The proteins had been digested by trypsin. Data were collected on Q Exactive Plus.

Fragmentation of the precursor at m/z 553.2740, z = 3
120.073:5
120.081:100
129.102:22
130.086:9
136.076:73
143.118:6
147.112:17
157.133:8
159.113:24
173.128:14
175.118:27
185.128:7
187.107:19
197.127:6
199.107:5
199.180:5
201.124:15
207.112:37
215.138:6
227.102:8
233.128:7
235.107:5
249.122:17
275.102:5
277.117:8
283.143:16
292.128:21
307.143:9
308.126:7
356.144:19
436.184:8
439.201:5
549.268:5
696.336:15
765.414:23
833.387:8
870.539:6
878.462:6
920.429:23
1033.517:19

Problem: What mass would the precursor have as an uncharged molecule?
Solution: That works out to 1656.800 Da: (m/z − 1.00728) × 3.

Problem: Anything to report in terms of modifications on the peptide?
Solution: Yep: deamidation on Q11 and carbamidomethylation on C12.

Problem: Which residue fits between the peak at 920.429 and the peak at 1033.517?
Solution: Observed difference: 113.088. Matching residue: leucine or isoleucine (L/I). Residue mass: 113.084.

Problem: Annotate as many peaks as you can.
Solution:
m/z 147.112: y(1) +K
m/z 307.143: y(2) +C[+57.0215]
m/z 436.184: y(3) +Q[+0.9840]
m/z 549.268: y(4) +L
m/z 696.336: y(5) +F
m/z 833.387: y(6) +H
m/z 920.429: y(7) +S
m/z 1033.517: y(8) +L
m/z 187.107: b(2) +VS
m/z 129.102: y(1)-H2O
m/z 130.086: y(1)-NH3
m/z 159.113: a(2)
m/z 173.128: internal LS-CO
m/z 201.124: internal LS
m/z 207.112: internal SF-CO
m/z 235.107: internal SF
m/z 292.128: internal YQ
m/z 120.081: immonium F
m/z 136.076: immonium Y

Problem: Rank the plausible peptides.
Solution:
#1 VSFYQLSHFLQ[+0.9840]C[+57.0215]K [very high, 99%]

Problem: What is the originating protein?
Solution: Sarcoplasmic/endoplasmic reticulum calcium ATPase 2 (Atp2a2, O55143), residues 864 to 876.

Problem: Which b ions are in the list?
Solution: b2.

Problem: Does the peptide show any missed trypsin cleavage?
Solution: Count: 0.